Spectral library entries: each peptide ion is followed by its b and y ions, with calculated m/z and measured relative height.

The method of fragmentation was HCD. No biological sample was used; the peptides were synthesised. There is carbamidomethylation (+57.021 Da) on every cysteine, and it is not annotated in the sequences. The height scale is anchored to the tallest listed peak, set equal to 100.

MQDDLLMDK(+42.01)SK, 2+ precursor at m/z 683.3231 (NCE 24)
mz:147.113 ab:4 (y1)
mz:234.145 ab:8 (y2)
mz:260.106 ab:56 (b2)
mz:375.133 ab:15 (b3)
mz:404.250 ab:10 (y3)
mz:490.160 ab:17 (b4)
mz:519.277 ab:26 (y4)
mz:603.244 ab:13 (b5)
mz:617.803 ab:20 (y10(2+))
mz:650.318 ab:57 (y5)
mz:716.328 ab:11 (b6)
mz:763.402 ab:55 (y6)
mz:847.369 ab:4 (b7)
mz:876.486 ab:17 (y7)
mz:962.396 ab:2 (b8)
mz:991.513 ab:21 (y8)
mz:1106.540 ab:100 (y9)
mz:1132.501 ab:2 (b9)
mz:1219.533 ab:1 (b10)
mz:1234.598 ab:8 (y10)

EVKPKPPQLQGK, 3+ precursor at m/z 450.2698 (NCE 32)
mz:147.113 ab:8 (y1)
mz:204.134 ab:14 (y2)
mz:229.118 ab:3 (b2)
mz:332.193 ab:7 (y3)
mz:335.698 ab:10 (y6(2+))
mz:384.224 ab:72 (y7(2+))
mz:445.277 ab:16 (y4)
mz:448.272 ab:8 (y8(2+))
mz:496.798 ab:31 (y9(2+))
mz:509.308 ab:2 (b9(2+))
mz:560.846 ab:21 (y10(2+))
mz:573.336 ab:7 (y5)
mz:601.848 ab:4 (b11(2+))
mz:670.388 ab:44 (y6)
mz:767.441 ab:100 (y7)
mz:895.536 ab:4 (y8)
mz:992.589 ab:4 (y9)

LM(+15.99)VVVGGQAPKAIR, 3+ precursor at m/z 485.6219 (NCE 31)
mz:175.119 ab:9 (y1)
mz:261.127 ab:51 (b2)
mz:288.203 ab:2 (y2)
mz:292.698 ab:8 (y5(2+))
mz:328.216 ab:4 (y6(2+))
mz:359.240 ab:4 (y3)
mz:360.195 ab:18 (b3)
mz:392.245 ab:2 (y7(2+))
mz:420.756 ab:11 (y8(2+))
mz:449.267 ab:61 (y9(2+))
mz:459.264 ab:5 (b4)
mz:487.335 ab:3 (y4)
mz:498.801 ab:100 (y10(2+))
mz:548.335 ab:49 (y11(2+))
mz:558.332 ab:1 (b5)
mz:584.388 ab:38 (y5)
mz:597.870 ab:44 (y12(2+))
mz:615.353 ab:2 (b6)
mz:655.425 ab:17 (y6)
mz:671.387 ab:6 (y13(2+))
mz:672.375 ab:2 (b7)
mz:783.484 ab:4 (y7)
mz:840.505 ab:8 (y8)
mz:897.526 ab:38 (y9)
mz:996.595 ab:22 (y10)
mz:1095.663 ab:2 (y11)

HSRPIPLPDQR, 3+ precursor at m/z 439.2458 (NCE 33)
mz:175.119 ab:10 (y1)
mz:191.103 ab:5 (b3(2+))
mz:225.098 ab:2 (b2)
mz:239.630 ab:3 (b4(2+))
mz:258.132 ab:11 (y4(2+))
mz:296.172 ab:31 (b5(2+))
mz:303.178 ab:100 (y2)
mz:344.698 ab:58 (b6(2+))
mz:381.199 ab:5 (b3)
mz:401.240 ab:17 (b7(2+))
mz:418.204 ab:7 (y3)
mz:478.252 ab:2 (b4)
mz:507.280 ab:5 (b9(2+))
mz:515.257 ab:60 (y4)
mz:589.836 ab:15 (y10(2+))
mz:591.336 ab:38 (b5)
mz:628.341 ab:7 (y5)
mz:725.394 ab:13 (y6)
mz:801.473 ab:8 (b7)
mz:935.531 ab:3 (y8)

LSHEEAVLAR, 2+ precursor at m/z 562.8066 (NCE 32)
mz:175.119 ab:8 (y1)
mz:201.123 ab:3 (b2)
mz:246.156 ab:3 (y2)
mz:338.182 ab:12 (b3)
mz:359.240 ab:5 (y3)
mz:458.309 ab:5 (y4)
mz:462.749 ab:100 (y8(2+))
mz:467.225 ab:4 (b4)
mz:506.265 ab:39 (y9(2+))
mz:529.346 ab:15 (y5)
mz:596.267 ab:3 (b5)
mz:658.388 ab:40 (y6)
mz:667.305 ab:2 (b6)
mz:766.373 ab:3 (b7)
mz:787.431 ab:70 (y7)
mz:924.490 ab:9 (y8)
mz:1011.522 ab:5 (y9)

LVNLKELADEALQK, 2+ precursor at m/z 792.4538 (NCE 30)
mz:147.113 ab:12 (y1)
mz:213.160 ab:45 (b2)
mz:275.171 ab:18 (y2)
mz:388.255 ab:13 (y3)
mz:459.293 ab:15 (y4)
mz:568.382 ab:17 (b5)
mz:572.814 ab:4 (y10(2+))
mz:588.335 ab:20 (y5)
mz:598.830 ab:1 (b11(2+))
mz:686.378 ab:100 (y12(2+))
mz:697.424 ab:12 (b6)
mz:703.362 ab:27 (y6)
mz:735.912 ab:20 (y13(2+))
mz:774.399 ab:48 (y7)
mz:810.508 ab:10 (b7)
mz:881.545 ab:8 (b8)
mz:887.483 ab:48 (y8)
mz:996.572 ab:3 (b9)
mz:1016.526 ab:82 (y9)
mz:1125.615 ab:3 (b10)
mz:1196.652 ab:6 (b11)
mz:1309.736 ab:6 (b12)
mz:1371.748 ab:19 (y12)
mz:1437.795 ab:2 (b13)

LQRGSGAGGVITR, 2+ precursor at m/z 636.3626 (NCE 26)
mz:175.119 ab:100 (y1)
mz:242.150 ab:36 (b2)
mz:276.167 ab:17 (y2)
mz:389.251 ab:10 (y3)
mz:398.251 ab:53 (b3)
mz:442.241 ab:17 (b10(2+))
mz:515.791 ab:38 (y11(2+))
mz:549.307 ab:17 (b12(2+))
mz:579.821 ab:19 (y12(2+))
mz:602.362 ab:14 (y6)
mz:670.363 ab:10 (b7)
mz:730.421 ab:17 (y8)
mz:784.406 ab:6 (b9)
mz:817.453 ab:8 (y9)
mz:874.474 ab:67 (y10)
mz:883.474 ab:36 (b10)
mz:1097.606 ab:30 (b12)

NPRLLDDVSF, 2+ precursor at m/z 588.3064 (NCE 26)
mz:166.086 ab:44 (y1)
mz:253.118 ab:84 (y2)
mz:352.187 ab:2 (y3)
mz:368.204 ab:1 (b3)
mz:412.717 ab:17 (b7(2+))
mz:462.251 ab:10 (b8(2+))
mz:481.288 ab:2 (b4)
mz:482.759 ab:2 (y8(2+))
mz:505.767 ab:22 (b9(2+))
mz:582.241 ab:2 (y5)
mz:594.372 ab:12 (b5)
mz:695.325 ab:2 (y6)
mz:709.399 ab:10 (b6)
mz:824.426 ab:57 (b7)
mz:923.495 ab:100 (b8)
mz:1010.527 ab:37 (b9)

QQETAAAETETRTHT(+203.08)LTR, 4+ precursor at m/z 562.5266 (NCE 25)
mz:257.124 ab:4 (b2)
mz:396.883 ab:3 (y8(3+))
mz:473.579 ab:18 (y10(3+))
mz:516.594 ab:15 (y11(3+))
mz:540.273 ab:51 (y12(3+))
mz:563.952 ab:84 (y13(3+))
mz:587.631 ab:70 (y14(3+))
mz:594.820 ab:17 (y8(2+))
mz:621.313 ab:71 (y15(3+))
mz:629.289 ab:18 (b6)
mz:659.341 ab:34 (y9(2+))
mz:664.327 ab:44 (y16(3+))
mz:693.378 ab:12 (y4)
mz:700.326 ab:10 (b7)
mz:707.014 ab:3 (y17(3+))
mz:709.865 ab:100 (y10(2+))
mz:774.387 ab:69 (y11(2+))
mz:809.905 ab:44 (y12(2+))
mz:830.437 ab:12 (y5)
mz:845.424 ab:31 (y13(2+))
mz:880.942 ab:10 (y14(2+))